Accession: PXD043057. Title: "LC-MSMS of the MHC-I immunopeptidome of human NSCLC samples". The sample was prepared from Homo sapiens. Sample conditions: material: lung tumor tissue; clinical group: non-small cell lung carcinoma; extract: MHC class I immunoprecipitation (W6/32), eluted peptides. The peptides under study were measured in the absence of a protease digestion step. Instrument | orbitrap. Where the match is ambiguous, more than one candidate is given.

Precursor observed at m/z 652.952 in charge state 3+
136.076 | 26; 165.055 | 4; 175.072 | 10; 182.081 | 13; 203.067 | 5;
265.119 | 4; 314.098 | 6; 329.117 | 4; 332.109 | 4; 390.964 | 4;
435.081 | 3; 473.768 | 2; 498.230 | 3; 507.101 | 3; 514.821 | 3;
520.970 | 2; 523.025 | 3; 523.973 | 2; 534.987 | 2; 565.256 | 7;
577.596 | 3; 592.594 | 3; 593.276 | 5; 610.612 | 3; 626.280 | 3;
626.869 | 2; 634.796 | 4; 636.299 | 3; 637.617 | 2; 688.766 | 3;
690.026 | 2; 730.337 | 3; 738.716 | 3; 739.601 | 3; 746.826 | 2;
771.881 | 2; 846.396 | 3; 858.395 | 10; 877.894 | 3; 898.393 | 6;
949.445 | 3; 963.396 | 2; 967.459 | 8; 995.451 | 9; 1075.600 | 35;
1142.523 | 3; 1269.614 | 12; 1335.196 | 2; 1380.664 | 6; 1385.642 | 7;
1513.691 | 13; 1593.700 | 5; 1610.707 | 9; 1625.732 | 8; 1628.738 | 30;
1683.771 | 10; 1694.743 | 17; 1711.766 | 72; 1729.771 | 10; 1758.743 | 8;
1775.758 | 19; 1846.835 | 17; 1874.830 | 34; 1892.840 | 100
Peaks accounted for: y1 +Y at 182.081; y2 +M[Oxidation] at 329.117; y12 at 1625.732; y13^2 +E at 877.894; b2 +DS at 203.067; b3 +E at 332.109; b6 +IER at 730.337; b7 +Q at 858.395; b8 +H at 995.451; b8^2 at 498.230; b9 +F at 1142.523; b11 +KD at 1385.642; b12 +Q at 1513.691; b13 +D at 1628.738; b14 +M[Oxidation] at 1775.758; y2-CH4SO at 265.119; y7-CH4SO at 898.393; b3-H2O at 314.098; b13-H2O at 1610.707; b14-CH4SO at 1711.766; b14-NH3 at 1758.743; a2 at 175.072; a8 at 967.459; immonium Y at 136.076
Sequences that fit: {"DSEIERQHFKDQDM[Oxidation]Y": "99%"}
Modified residues: oxidation on M14 | Formula: C82H121N23O31S | Calculated monoisotopic mass: 1955.8320 Da | Explained intensity: 46% | Cleavages seen: 10 of 14 | From protein: Oxysterol-binding protein-related protein 8 (OSBPL8, Q9BZF1) | Protein positions: 313-327 | Protein's organism: Homo sapiens